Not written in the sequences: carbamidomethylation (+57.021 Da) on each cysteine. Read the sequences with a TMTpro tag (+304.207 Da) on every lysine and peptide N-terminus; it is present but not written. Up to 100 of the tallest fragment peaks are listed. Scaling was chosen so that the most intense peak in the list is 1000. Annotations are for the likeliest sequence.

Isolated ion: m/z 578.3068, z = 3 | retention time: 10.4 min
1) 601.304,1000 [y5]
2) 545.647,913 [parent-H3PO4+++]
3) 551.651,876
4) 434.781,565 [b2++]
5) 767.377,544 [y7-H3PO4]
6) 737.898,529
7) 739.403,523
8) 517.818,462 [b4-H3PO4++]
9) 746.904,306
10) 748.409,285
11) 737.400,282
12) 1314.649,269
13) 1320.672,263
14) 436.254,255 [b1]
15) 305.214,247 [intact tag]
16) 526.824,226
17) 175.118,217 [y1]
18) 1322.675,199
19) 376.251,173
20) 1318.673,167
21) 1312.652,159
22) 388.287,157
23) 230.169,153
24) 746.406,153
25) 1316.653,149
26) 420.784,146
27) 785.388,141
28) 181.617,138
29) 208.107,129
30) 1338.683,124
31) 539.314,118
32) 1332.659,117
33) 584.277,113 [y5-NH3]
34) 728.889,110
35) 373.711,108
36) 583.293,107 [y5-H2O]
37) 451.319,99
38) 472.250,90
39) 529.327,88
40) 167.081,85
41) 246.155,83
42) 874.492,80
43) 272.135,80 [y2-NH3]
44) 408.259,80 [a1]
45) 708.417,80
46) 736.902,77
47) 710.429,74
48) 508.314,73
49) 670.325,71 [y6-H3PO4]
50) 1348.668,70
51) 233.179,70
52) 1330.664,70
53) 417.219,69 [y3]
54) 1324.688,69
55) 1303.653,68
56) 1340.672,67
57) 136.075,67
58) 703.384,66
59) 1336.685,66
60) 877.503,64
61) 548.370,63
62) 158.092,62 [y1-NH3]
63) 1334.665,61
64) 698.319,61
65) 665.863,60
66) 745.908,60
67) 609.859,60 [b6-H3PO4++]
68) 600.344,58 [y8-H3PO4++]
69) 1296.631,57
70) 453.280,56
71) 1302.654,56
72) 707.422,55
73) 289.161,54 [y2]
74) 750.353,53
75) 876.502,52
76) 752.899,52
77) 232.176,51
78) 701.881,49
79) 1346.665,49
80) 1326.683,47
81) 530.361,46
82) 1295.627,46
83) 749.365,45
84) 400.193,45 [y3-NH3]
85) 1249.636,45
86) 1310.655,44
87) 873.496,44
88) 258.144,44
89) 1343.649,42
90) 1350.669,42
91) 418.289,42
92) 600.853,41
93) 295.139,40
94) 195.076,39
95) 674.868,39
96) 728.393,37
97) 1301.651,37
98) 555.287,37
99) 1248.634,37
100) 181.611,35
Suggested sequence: MKPS[Phospho]PSQNR, 99%
PTMs: phosphorylation on S4; Intensity explained: 35%; Backbone bonds with an ion: 6 of 8; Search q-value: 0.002; Protein: Striated muscle preferentially expressed protein kinase (SPEG, Q15772); Peptide ends: one end was not made by the enzyme; Stretches of unproven order: P3-S4, P5-S6

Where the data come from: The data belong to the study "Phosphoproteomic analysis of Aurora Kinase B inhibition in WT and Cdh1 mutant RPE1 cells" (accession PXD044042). Source organism: Homo sapiens. Sample conditions: strain: RPE1; material: cells; tmt mix: wild type and Cdh1 mutant, barasertib and untreated. Digestion: trypsin. The peptide ions were fragmented by HCD; the mass spectrometer was Orbitrap Eclipse.